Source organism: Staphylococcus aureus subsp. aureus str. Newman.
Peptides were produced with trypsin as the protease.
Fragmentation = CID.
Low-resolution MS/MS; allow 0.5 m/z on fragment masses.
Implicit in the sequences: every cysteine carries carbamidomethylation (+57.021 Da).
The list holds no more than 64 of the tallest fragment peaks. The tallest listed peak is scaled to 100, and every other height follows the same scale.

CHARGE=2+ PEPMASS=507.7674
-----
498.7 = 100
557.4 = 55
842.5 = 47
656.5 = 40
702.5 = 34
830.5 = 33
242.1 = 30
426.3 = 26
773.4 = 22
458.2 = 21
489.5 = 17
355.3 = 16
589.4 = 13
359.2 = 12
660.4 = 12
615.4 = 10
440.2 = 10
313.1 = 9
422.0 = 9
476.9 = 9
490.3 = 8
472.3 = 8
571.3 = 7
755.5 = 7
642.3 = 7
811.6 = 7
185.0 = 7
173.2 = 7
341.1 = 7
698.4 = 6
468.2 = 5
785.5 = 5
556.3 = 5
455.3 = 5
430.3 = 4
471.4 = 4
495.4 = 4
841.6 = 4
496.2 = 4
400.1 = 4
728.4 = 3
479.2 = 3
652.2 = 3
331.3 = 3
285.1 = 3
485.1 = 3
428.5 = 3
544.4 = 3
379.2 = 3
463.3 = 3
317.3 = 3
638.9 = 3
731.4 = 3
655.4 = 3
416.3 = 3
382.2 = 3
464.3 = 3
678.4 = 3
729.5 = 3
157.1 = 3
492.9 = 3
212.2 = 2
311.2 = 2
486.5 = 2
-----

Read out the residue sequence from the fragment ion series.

With a charge of 2+, the precursor at m/z 507.7674 amounts to 1013.520 Da as a neutral molecule.

y series (read from the C-terminus; start 19.018, water plus a proton):
y? 242.1: +223.1 = residues left unassigned
y? 355.3: +113.2 = L/I
y? 426.3: +71.0 = A
y? 557.4: +131.1 = M
y? 656.5: +99.1 = V
y? 785.5: +129.0 = E
y? 842.5: +57.0 = G
What is left from the last y ion to MH+: 172.0 = a gap (could be A + T, or D + G, in either order)

Here is the b series, read from the N-terminus and starting from a proton (1.007):
b2 173.2: +172.2 = a gap (could be A + T, or D + G, in either order)
b? 359.2: +186.0 = a gap (could be W, or A + D, or E + G, or S + V, in either order)
b? 458.2: +99.0 = V
b? 589.4: +131.2 = M
b? 660.4: +71.0 = A
b? 773.4: +113.0 = L/I
b? 830.5: +57.1 = G
How far from the last b ion to MH+ minus water? 166.0 = residues left unassigned

Combined: [172.2]GEVMALG[166.0]. These steps give only the mass of each gap. Mass does not tell L from I, so L stands for either.

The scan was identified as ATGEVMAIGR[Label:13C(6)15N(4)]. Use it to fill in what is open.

AT weighs 172.085, for the gap of 172.2.
R[Label:13C(6)15N(4)] weighs 166.109, for the gap of 166.0.
Its calculated mass is 1013.520 Da, and the precursor gives 1013.520.

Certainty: 0.99
Assignments: 173.2 b2; 212.2 b3-H2O; 242.1 y2; 331.3 a4; 341.1 b4-H2O; 355.3 y3; 359.2 b4; 422.0 y8^2; 426.3 y4; 440.2 b5-H2O; 458.2 b5; 472.3 y9^2; 498.7 p-H2O^2; 557.4 y5; 571.3 b6-H2O; 589.4 b6; 642.3 b7-H2O; 656.5 y6; 660.4 b7; 755.5 b8-H2O; 773.4 b8; 785.5 y7; 830.5 b9; 842.5 y8